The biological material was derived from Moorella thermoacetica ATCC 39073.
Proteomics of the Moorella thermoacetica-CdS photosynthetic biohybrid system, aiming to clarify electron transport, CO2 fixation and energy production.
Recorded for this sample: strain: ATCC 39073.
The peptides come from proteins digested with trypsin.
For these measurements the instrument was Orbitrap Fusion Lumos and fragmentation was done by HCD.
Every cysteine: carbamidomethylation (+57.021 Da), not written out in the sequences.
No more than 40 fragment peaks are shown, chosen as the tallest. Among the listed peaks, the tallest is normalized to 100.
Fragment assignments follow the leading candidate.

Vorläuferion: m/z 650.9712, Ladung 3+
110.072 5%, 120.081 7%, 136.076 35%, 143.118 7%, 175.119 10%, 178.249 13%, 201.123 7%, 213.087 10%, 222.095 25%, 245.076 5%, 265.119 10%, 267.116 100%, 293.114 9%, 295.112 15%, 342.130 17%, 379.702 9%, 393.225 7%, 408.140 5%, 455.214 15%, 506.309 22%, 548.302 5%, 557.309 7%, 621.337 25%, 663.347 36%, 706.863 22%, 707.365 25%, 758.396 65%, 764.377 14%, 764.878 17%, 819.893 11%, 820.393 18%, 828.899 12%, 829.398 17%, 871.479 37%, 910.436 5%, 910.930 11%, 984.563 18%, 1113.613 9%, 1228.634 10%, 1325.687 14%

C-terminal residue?
R = arginine.

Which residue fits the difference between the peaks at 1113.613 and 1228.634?
The observed gap, 115.021, agrees with the residue mass of aspartate (D), 115.027.

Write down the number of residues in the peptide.
The peptide is 16 residues long.

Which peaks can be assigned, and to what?
110.072 (imm H) | 120.081 (imm F) | 136.076 (imm Y) | 175.119 (y1) | 213.087 (int. PD) | 245.076 (int. ED) | 265.119 (int. YE-CO) | 267.116 (a2) | 293.114 (int. YE) | 295.112 (b2) | 342.130 (int. PDE) | 379.702 (y6²⁺) | 393.225 (y3) | 408.140 (int. YED) | 455.214 (int. PDEL) | 506.309 (y4) | 548.302 (y9-H2O²⁺) | 557.309 (y9²⁺) | 621.337 (y5) | 663.347 (y11²⁺) | 706.863 (y12²⁺) | 707.365 (y12²⁺ iso1) | 758.396 (y6) | 764.377 (y13²⁺) | 764.878 (y13²⁺ iso1) | 819.893 (y14-H2O²⁺) | 820.393 (y14-NH3²⁺) | 828.899 (y14²⁺) | 829.398 (y14²⁺ iso1) | 871.479 (y7) | 910.436 (y15²⁺) | 910.930 (y15²⁺ iso1) | 984.563 (y8) | 1113.613 (y9) | 1228.634 (y10) | 1325.687 (y11)

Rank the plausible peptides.
MYEDSPDELIHDLFAR [0.99]

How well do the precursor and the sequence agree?
The expected m/z is 650.9683, making the error +4.5 ppm.

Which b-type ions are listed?
b2.

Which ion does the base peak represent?
The signal at m/z 267.116 corresponds to a2, namely the first 2 residues (MY), charge 1+, minus CO.